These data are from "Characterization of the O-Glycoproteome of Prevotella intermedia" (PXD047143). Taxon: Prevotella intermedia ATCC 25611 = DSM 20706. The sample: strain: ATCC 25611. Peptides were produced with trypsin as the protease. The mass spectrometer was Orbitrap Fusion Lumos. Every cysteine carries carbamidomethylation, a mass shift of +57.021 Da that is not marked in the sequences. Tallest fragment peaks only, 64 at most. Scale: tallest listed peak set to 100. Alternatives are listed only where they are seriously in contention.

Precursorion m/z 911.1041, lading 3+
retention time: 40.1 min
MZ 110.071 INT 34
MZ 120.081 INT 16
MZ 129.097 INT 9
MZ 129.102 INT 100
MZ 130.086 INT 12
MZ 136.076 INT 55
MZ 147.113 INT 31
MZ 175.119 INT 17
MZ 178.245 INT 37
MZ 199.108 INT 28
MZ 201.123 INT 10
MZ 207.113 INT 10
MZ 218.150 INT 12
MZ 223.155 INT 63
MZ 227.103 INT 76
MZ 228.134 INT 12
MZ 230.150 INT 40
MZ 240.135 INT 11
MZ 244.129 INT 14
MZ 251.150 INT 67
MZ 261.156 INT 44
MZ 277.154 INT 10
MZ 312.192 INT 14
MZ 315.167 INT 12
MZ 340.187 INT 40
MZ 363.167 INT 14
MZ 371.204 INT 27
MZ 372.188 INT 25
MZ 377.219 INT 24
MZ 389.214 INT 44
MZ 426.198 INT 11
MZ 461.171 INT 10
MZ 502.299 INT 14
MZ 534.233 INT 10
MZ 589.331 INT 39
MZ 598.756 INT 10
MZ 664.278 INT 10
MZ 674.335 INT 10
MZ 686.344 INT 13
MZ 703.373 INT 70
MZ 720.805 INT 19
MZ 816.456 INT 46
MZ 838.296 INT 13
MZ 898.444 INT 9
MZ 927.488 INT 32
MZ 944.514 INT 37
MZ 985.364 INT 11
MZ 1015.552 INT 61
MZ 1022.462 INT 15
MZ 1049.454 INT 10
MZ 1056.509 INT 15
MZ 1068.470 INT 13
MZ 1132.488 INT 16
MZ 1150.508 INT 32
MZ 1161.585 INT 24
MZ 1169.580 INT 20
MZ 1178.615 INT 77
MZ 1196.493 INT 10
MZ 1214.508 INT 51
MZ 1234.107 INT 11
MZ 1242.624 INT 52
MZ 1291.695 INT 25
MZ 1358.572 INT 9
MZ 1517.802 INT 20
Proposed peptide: TKFPSM(ox)EETM(ox)PEIYAQLNSIQNK, 0.99
Mods: oxidation on M6 and oxidation on M10; Elemental formula: C118H187N29O41S2; Precursor error: +0.9 ppm; Matched intensity: 71%; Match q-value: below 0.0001; Protein match: Pyruvate, phosphate dikinase (CTI16_04535, A0AAJ3RKD1); Taxon: Prevotella intermedia
Marked peaks: y1-H2O at 129.102 | y10 at 1178.615 | internal-PE at 227.103 | y6 at 703.373 | y9 at 1015.552 | immonium Y at 136.076 | b10 at 1214.508 | y7 at 816.456 | y3 at 389.214 | y2 at 261.156 | b2 at 230.150 | internal-PEI at 340.187 | y5 at 589.331 | y8 at 944.514 | b10-CH4SO at 1150.508 | y8-NH3 at 927.488 | y1 at 147.113 | internal-PE-CO at 199.108 | y3-H2O at 371.204 | y3-NH3 at 372.188 | y11 at 1291.695 | b3 at 377.219 | y10-NH3 at 1161.585 | y13 at 1517.802 | b12 2+ at 720.805 | immonium F at 120.081 | y4 at 502.299 | y2-NH3 at 244.129 | internal-YAQ at 363.167 | y6-NH3 at 686.344 | internal-LNS at 315.167 | internal-LN at 228.134 | y1-NH3 at 130.086 | b9-H2O at 1049.454 | b10-H2O at 1196.493 | internal-PSM(ox)E at 461.171 | internal-IY at 277.154 | internal-SI at 201.123 | b10-H2O 2+ at 598.756